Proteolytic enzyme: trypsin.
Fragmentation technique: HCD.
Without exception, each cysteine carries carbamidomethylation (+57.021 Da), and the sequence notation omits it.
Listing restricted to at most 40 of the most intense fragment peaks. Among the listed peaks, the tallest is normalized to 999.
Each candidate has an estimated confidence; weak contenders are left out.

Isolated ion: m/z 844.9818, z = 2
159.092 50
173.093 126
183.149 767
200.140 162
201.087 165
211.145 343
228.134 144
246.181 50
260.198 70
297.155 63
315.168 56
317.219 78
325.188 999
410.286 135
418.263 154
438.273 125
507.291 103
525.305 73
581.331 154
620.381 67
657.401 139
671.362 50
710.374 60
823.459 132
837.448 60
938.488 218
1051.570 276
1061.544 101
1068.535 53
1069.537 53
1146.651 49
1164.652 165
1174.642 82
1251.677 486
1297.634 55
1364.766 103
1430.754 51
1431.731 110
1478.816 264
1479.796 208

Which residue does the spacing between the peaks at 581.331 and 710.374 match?
That is a gap of 129.043, so it matches glutamate (E) (residue mass 129.043).

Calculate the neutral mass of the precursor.
Subtract 1.00728 from the m/z and multiply the result by 2: 1687.949 Da.

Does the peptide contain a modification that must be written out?
No.

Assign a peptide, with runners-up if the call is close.
PINISLIDLEYTAVK (0.99)

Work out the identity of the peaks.
246.181 [y2]; 317.219 [y3]; 418.263 [y4]; 581.331 [y5]; 710.374 [y6]; 823.459 [y7]; 938.488 [y8]; 1051.570 [y9]; 1164.652 [y10]; 1251.677 [y11]; 1364.766 [y12]; 1478.816 [y13]; 211.145 [b2]; 325.188 [b3]; 438.273 [b4]; 525.305 [b5]; 1146.651 [y10-H2O]; 507.291 [b5-H2O]; 620.381 [b6-H2O]; 183.149 [a2]; 173.093 [internal-TA]; 200.140 [internal-IN-CO]; 228.134 [internal-IN]; 297.155 [internal-NIS-H2O]; 315.168 [internal-NIS]

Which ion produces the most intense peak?
At m/z 325.188 the ion is b3, which denotes the first 3 residues (PIN), charge 1+.